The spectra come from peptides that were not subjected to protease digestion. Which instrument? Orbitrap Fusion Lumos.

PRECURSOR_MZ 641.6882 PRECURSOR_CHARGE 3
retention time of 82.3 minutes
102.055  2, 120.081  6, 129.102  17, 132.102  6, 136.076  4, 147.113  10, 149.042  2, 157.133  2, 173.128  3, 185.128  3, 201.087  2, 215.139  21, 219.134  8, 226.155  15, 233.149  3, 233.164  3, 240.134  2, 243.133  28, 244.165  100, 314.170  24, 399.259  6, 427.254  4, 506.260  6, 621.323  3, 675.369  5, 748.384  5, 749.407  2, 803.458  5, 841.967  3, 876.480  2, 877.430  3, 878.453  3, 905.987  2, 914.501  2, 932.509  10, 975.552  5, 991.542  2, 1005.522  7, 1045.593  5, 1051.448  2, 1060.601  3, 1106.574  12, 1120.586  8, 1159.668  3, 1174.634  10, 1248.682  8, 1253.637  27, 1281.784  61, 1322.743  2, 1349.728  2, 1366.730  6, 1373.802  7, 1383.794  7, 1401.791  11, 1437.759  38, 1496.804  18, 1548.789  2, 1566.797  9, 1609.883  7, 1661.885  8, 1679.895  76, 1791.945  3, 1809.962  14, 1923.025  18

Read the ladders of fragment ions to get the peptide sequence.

The precursor m/z of 641.6882 at charge 3+ translates to a neutral mass of 1922.043 Da.

Here is the y series, read from the C-terminus and starting from water plus a proton (19.018):
y1 147.113: +128.095 = K
y2 244.165: +97.052 = P
y(n) 621.323: +377.158 = unidentified residues
y(n) 878.453: +257.130 = a gap that may be A + W, or E + K, or R + T (this step gives no order)
y(n) 991.542: +113.089 = L/I
y(n) 1120.586: +129.044 = E
y(n) 1248.682: +128.096 = K
y(n) 1349.728: +101.046 = T
y(n) 1496.804: +147.076 = F
y(n) 1609.883: +113.079 = L/I
y(n) 1809.962: +200.079 = a gap that may be A + E, or C + P (this step gives no order)
MH+ minus the last y ion: 113.09 = L/I

Stepping through the b ions from the N-terminus, beginning from a proton (1.007):
b2 243.133: +242.126 = a gap that may be E + L/I, or K + N (this step gives no order)
b3 314.170: +71.037 = A
b4 427.254: +113.084 = L/I
b6 675.369: +248.115 = a gap that may be F + T (this step gives no order)
b7 803.458: +128.089 = K
b8 932.509: +129.051 = E
b9 1045.593: +113.084 = L/I
b10 1174.634: +129.041 = E
b12 1401.791: +227.157 = a gap that may be A + R, or K + V (this step gives no order)
b14 1679.895: +278.104 = a gap that may be D + Y, or F + M (this step gives no order)
Remainder from the last b ion to MH+ minus water: 225.14 = a gap that may be K + P (this step gives no order)

Between the cleavages of b 243.133 and y 1809.962, by the precursor mass: 129.04 = E
Between the cleavages of b 1174.634 and y 621.323, by the precursor mass: 128.10 = K
Between the cleavages of b 1401.791 and y 621.323, by the precursor mass: 99.06 = V

So far the sequence reads LEALFTKELEKV<278.104>PK, with masses in place of the unread parts. L = Leu or Ile.

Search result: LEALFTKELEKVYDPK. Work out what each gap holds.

278.104: YD, 278.090 by calculation
Total: 1922.040 Da calculated, 1922.043 Da from the precursor.

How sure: almost certain, 99%
Annotation: 244.165 = y2, 1679.895 = b14, 243.133 = b2, 314.170 = b3, 215.139 = a2, 1496.804 = y12, 129.102 = y1-H2O, 226.155 = y2-H2O, 1809.962 = y15, 1401.791 = b12, 932.509 = b8, 1174.634 = b10, 147.113 = y1, 1120.586 = y9, 1661.885 = b14-H2O, 1248.682 = y10, 1373.802 = a12, 1609.883 = y13, 1383.794 = b12-H2O, 120.081 = immonium F, 506.260 = int FTKE, 399.259 = a4, 675.369 = b6, 803.458 = b7, 1045.593 = b9, 136.076 = immonium Y, 427.254 = b4, 185.128 = int AL, 621.323 = y5, 1791.945 = y15-H2O, 878.453 = y7, 201.087 = int EA, 914.501 = b8-H2O, 157.133 = int AL-CO, 991.542 = y8, 1349.728 = y11, 102.055 = immonium E